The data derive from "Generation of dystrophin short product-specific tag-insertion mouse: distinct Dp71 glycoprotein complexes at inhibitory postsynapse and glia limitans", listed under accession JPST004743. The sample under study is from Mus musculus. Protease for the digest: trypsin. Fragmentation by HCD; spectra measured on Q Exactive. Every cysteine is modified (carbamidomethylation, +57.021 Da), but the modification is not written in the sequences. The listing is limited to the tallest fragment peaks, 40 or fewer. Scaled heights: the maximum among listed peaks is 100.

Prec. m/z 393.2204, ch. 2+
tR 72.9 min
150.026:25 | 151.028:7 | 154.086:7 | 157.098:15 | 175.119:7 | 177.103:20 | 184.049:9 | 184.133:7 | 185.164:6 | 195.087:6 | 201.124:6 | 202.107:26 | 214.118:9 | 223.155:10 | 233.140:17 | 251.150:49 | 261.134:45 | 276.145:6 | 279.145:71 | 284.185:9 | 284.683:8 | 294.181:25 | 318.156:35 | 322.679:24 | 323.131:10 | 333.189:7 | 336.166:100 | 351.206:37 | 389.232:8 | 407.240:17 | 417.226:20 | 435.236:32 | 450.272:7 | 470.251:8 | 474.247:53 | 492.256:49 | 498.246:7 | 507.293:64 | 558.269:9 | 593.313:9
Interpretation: (+27.99)-IHGVGFK [90%]
Mods: formylation on the N-terminus | Chemical formula: C37H56N10O9 | Calculated mass: 784.4232 Da | Precursor error: +3.9 ppm | Share of listed intensity explained: 75% | Bond coverage: 5 of 6 | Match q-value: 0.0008 | Source protein: Large ribosomal subunit protein eL31 (Rpl31, P62900) | Position in protein: 33-39 | Organism: Mus musculus | Neutral mass: 784.426 Da | Residues whose order the peaks leave open: F6-K7
Assignments: 157.098 [internal GV], 195.087 [internal HG], 214.118 [internal GVG], 251.150 [a2], 261.134 [b2-H2O], 279.145 [b2], 294.181 [y2], 318.156 [b3-H2O], 322.679 [y6++], 333.189 [y3-H2O], 336.166 [b3], 351.206 [y3], 407.240 [a4], 417.226 [b4-H2O], 435.236 [b4], 450.272 [y4], 474.247 [b5-H2O], 492.256 [b5], 507.293 [y5]